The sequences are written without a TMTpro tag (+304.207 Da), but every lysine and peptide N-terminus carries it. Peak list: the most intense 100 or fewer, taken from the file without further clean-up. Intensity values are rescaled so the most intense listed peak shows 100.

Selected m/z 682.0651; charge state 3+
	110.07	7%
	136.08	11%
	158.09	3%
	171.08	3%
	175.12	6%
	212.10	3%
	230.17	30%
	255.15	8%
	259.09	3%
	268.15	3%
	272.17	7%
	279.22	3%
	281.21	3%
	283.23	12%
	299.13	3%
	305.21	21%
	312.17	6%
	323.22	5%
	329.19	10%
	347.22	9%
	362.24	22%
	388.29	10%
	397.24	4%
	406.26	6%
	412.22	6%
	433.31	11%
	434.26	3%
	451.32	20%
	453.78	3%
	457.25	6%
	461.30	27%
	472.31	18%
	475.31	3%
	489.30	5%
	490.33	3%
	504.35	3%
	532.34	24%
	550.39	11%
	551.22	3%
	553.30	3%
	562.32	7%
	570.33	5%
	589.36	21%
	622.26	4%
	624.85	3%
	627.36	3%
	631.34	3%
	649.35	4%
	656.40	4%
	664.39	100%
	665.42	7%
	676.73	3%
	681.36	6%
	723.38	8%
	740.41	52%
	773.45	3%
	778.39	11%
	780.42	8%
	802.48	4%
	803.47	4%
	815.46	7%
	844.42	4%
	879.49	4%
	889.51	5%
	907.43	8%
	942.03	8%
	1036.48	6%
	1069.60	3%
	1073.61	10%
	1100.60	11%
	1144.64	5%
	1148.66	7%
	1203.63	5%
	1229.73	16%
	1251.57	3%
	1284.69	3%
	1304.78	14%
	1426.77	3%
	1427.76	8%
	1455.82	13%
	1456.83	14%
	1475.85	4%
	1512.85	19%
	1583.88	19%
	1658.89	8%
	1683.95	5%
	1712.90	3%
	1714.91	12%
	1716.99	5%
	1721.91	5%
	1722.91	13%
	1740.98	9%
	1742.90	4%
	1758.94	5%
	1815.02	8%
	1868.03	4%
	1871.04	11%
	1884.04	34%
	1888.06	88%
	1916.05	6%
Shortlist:
1) GVAGPEGKP[+15.9949]GLQGPR [0.90]
Modifications: oxidation on P9; Molecular formula: C77[13C]14H152N22[15N]4O26; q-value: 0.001; Source protein: Collagen alpha-1(VII) chain (Col7a1, Q63870)
Marked peaks: y1 = 175.12, y2 = 272.17, y3 = 329.19, y4 = 457.25, y6 = 627.36, y7 = 740.41, y9 = 1229.73, y11 = 1455.82, y12 = 1512.85, y13 = 1583.88, b1 = 362.24, b2 = 461.30, b3 = 532.34, b4 = 589.36, b6 = 815.46, b8 = 1304.78, y1-NH3 = 158.09, y2-NH3 = 255.15, y3-NH3 = 312.17, y7-NH3 = 723.38, a2 = 433.31, a3 = 504.35, internal P[+15.9949]GLQ = 412.22, cleaved tag = 305.21, y11 isotope = 1456.83

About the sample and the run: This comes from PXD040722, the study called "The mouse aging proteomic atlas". The biological source of the sample is Mus musculus. The sample: strain: C57BL/6J; genotype: wild type; mixed in run: ages 6, 15, 24 and 30 months. Enzyme used for proteolysis: trypsin. Mass spectrometer used: Orbitrap Fusion Lumos.